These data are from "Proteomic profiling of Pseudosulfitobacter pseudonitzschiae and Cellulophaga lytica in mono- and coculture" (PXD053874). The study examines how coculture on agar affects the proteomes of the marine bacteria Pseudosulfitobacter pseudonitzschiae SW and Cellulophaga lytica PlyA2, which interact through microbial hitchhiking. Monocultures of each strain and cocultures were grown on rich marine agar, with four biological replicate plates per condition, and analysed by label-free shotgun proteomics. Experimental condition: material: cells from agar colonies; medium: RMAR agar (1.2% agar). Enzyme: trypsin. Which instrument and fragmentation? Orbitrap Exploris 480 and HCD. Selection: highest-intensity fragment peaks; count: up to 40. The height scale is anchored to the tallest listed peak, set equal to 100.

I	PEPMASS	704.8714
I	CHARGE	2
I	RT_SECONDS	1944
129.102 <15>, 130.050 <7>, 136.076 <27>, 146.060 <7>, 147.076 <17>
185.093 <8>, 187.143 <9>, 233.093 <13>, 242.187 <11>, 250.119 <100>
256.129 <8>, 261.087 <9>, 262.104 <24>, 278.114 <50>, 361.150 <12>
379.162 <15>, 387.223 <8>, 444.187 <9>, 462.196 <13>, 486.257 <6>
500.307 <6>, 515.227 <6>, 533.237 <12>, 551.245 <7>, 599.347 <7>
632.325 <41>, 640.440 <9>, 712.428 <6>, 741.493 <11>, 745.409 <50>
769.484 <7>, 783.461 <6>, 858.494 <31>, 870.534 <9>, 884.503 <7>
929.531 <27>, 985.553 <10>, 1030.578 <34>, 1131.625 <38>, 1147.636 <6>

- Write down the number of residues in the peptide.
  12 amino acid residues.

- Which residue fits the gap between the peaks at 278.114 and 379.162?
  gap=101.048; residue=threonine (T); residue mass=101.048

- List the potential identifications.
  NYTTAILKLEDQ (confidence 0.99)

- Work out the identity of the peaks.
  y1-NH3: 130.050
Imm-Y: 136.076
y1: 147.076
LK internal: 242.187
a2: 250.119
b2-NH3: 261.087
y2: 262.104
b2: 278.114
b3-H2O: 361.150
b3: 379.162
TTAI internal: 387.223
b4-H2O: 462.196
KLED internal: 486.257
b5-H2O: 533.237
b5: 551.245
y5: 632.325
y6: 745.409
y7: 858.494
y8: 929.531
y9: 1030.578
y10: 1131.625
b10: 1147.636

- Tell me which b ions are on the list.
  b2, b3, b5 and b10.

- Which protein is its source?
  Probable malate:quinone oxidoreductase (mqo, F0RFI2, Cellulophaga lytica), residues 482 to 493.